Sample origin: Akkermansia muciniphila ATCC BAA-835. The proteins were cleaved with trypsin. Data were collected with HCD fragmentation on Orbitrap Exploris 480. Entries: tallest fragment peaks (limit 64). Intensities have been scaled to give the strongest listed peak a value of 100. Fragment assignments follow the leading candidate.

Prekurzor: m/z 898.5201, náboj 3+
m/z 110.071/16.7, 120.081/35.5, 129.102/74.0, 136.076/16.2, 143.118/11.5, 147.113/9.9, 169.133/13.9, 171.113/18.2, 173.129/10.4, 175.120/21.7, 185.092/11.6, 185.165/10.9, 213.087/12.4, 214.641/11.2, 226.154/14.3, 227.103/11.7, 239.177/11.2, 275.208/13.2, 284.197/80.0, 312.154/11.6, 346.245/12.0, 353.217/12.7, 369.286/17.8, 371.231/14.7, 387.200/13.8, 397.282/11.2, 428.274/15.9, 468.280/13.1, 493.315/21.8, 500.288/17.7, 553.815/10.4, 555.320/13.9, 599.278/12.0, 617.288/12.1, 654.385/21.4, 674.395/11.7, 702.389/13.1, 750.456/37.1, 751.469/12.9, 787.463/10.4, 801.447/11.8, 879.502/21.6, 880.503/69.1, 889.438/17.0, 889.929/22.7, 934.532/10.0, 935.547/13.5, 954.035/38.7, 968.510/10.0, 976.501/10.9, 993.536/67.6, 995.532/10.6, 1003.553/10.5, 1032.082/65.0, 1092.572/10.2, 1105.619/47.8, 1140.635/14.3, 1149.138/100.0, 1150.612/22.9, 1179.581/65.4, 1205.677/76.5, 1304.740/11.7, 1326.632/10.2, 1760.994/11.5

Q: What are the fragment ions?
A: 147.113 is y1; 275.208 is y2; 346.245 is y3; 493.315 is y4; 750.456 is y7; 879.502 is y8; 993.536 is y9; 553.815 is y10++; 1205.677 is y11; 1304.740 is y12; 880.503 is y16++; 954.035 is y17++; 1032.082 is y19++; 1105.619 is y20++; 1149.138 is y21++; 171.113 is b2; 284.197 is b3; 397.282 is b4; 787.463 is b8; 934.532 is b9; 129.102 is y1-H2O; 976.501 is y9-NH3; 1140.635 is y21-NH3++; 143.118 is a2; 369.286 is a4; 226.154 is internal-PK; 371.231 is internal-GILS; 654.385 is internal-PKETVV; 120.081 is immonium F

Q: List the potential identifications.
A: LGILSFGVFPKETVVLNEGSIFAKK (confident, 99%)

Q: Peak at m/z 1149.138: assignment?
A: m/z 1149.138 is identified as y21++, representing the last 21 residues (SFGVFPKETVVLNEGSIFAKK), charge 2+.

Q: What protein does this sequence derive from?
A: Glycoside hydrolase family 95 (Amuc_0186, B2UM81), residues 51 to 75.